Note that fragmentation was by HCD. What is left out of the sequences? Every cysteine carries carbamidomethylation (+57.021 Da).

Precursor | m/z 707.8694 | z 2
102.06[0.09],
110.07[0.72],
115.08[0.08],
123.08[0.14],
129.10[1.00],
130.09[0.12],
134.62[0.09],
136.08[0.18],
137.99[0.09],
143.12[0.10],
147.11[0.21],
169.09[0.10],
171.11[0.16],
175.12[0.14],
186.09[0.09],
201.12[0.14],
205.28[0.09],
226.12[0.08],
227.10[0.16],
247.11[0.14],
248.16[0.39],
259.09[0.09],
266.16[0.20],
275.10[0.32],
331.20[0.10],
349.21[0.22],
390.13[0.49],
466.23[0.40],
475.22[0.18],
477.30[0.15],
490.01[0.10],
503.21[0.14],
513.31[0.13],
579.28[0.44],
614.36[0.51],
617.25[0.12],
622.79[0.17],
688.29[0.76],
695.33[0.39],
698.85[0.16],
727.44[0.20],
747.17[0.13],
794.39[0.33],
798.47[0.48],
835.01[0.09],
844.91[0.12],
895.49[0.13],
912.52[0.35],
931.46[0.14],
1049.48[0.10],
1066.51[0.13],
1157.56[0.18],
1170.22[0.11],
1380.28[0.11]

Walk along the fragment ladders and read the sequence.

At charge 2+, a precursor m/z of 707.8694 gives a neutral mass of 1413.724 Da.

From the C-terminus, the y series, with water plus one proton (19.018) as its origin:
y1 147.11: +128.09 = K
y2 248.16: +101.05 = T
y3 349.21: +101.05 = T
y4 477.30: +128.09 = K
y5 614.36: +137.06 = H
y6 727.44: +113.08 = L/I
y7 798.47: +71.03 = A
y8 912.52: +114.05 = N
Subtract the last y ion from the whole peptide (MH+): 502.21 = an unassigned stretch

From a start of one proton (1.007), the b ions read from the N-terminal end:
b2 275.10: +274.09 = tentatively C(+57.02) + N, order unknown
b3 390.13: +115.03 = D
b4 503.21: +113.08 = L/I
b5 617.25: +114.04 = N
b6 688.29: +71.04 = A

Together the steps give [274.09]DLNALHKTTK, with each open stretch written as its mass. L = Leu or Ile.

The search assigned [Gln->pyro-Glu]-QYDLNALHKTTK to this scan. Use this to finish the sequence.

[Gln->pyro-Glu]-QY accounts for the 274.09 gap (calc. 274.095).
Whole peptide: calculated 1413.725 Da, measured 1413.724.

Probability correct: 0.99
Ions assigned: {"y1-18": 129.10, "b6": 688.29, "immonium H": 110.07, "y5": 614.36, "b3": 390.13, "y7": 798.47, "y2": 248.16, "y8": 912.52, "b2": 275.10, "y3": 349.21, "y1": 147.11, "int(HK)": 266.16, "y6": 727.44, "a4": 475.22, "immonium Y": 136.08, "precursor-18^2": 698.85, "y4": 477.30, "b4": 503.21, "a2": 247.11, "y9^2": 513.31, "y8-17": 895.49, "b5": 617.25, "y1-17": 130.09, "y3-18": 331.20, "int(NA)": 186.09}